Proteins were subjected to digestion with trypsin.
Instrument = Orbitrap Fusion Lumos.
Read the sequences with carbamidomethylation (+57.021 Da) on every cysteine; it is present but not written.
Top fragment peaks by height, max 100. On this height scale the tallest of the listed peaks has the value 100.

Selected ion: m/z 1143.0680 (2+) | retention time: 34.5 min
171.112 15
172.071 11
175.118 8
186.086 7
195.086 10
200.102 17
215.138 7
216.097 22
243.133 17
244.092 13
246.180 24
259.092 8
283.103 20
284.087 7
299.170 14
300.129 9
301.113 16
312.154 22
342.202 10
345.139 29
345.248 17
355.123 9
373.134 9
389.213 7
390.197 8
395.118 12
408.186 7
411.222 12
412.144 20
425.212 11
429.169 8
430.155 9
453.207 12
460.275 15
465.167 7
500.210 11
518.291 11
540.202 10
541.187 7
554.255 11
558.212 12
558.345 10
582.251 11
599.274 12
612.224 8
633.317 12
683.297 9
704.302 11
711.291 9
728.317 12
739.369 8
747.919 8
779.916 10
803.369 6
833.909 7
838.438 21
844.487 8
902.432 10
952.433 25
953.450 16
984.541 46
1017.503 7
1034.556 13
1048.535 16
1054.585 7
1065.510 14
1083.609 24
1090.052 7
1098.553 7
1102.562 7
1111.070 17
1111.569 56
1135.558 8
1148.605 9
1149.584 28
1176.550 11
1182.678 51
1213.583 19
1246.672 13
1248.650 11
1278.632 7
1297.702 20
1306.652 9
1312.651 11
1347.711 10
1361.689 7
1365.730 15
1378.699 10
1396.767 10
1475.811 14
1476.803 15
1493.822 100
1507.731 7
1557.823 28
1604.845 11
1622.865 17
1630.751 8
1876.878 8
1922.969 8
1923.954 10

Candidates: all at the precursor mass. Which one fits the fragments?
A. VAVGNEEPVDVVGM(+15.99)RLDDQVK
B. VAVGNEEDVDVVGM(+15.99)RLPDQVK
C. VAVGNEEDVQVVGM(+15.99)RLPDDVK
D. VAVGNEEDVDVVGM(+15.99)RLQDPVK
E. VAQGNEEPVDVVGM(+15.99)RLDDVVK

Candidate E, VAQGNEEPVDVVGM(+15.99)RLDDVVK.

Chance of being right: 99%
Fragment matches:
ion	m/z
y2 +VK	246.180
y3 +V	345.248
y4 +D	460.275
y7 +RLD	844.487
y9 +GM(+15.99)	1048.535
y11 +VV	1246.672
y12 +D	1361.689
y14 +PV	1557.823
b2 +VA	171.112
b3 +Q	299.170
b6 +GNE	599.274
b7 +E	728.317
y9-CH4SO	984.541
y10-CH4SO	1083.609
y11-CH4SO	1182.678
y12-CH4SO	1297.702
y13-CH4SO	1396.767
y14-CH4SO	1493.822
y15-CH4SO	1622.865
y18-CH4SO	1922.969
b5-NH3	453.207
b6-NH3	582.251
b7-NH3	711.291
precursor-CH4SO²⁺	1111.070
Likely co-fragmented peptide: TNEVDGYEALQLGFDDKNEK, 2+, precursor 1143.02. Ions: b2 216.097, b3 345.139, y3 390.197, y4 518.291, y5 633.317, y8 952.433, y9 1065.510, y11 1306.652